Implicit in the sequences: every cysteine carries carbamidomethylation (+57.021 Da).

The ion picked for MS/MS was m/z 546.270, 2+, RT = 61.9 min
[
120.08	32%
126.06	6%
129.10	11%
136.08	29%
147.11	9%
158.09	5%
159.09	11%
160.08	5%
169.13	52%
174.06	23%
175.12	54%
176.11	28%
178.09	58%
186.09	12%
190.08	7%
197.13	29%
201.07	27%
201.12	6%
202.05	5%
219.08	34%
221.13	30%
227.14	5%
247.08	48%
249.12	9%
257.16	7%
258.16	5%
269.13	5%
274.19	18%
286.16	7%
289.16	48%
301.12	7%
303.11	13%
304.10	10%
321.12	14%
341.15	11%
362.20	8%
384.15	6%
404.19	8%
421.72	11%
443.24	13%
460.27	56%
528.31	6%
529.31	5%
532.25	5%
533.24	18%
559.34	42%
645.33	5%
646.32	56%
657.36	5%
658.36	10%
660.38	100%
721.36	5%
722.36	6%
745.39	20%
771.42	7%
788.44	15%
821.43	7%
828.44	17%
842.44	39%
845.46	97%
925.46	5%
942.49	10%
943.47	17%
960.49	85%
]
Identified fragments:
m/z 175.12: y1
m/z 274.19: y2
m/z 460.27: y3
m/z 559.34: y4
m/z 660.38: y5
m/z 788.44: y6
m/z 845.46: y7
m/z 960.49: y8
m/z 247.08: b2
m/z 304.10: b3
m/z 158.09: y1-NH3
m/z 257.16: y2-NH3
m/z 443.24: y3-NH3
m/z 771.42: y6-NH3
m/z 828.44: y7-NH3
m/z 942.49: y8-H2O
m/z 943.47: y8-NH3
m/z 219.08: a2
m/z 186.09: internal GQ
m/z 201.12: internal TV
m/z 258.16: internal VW-CO
m/z 286.16: internal VW
m/z 301.12: internal DGQ
m/z 159.09: Imm-W
Call: MDGQTVWVR
Match confidence: 0.99
Runners-up: none in contention
Modified residues: none | Monoisotopic mass: 1090.5230 Da | Matched intensity: 50% | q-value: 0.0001 | Protein: Aspartate--tRNA ligase, cytoplasmic (A0A8R2M3E1) | Precursor neutral mass: 1090.525 Da

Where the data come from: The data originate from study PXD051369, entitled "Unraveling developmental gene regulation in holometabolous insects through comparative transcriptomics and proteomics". Organism(s): Bombyx mori. Sample conditions: material: whole animal; time: egg, freshly laid (white); stage: egg. Protein digestion was performed with trypsin. Note that the data were acquired on Orbitrap Exploris 480 with HCD fragmentation.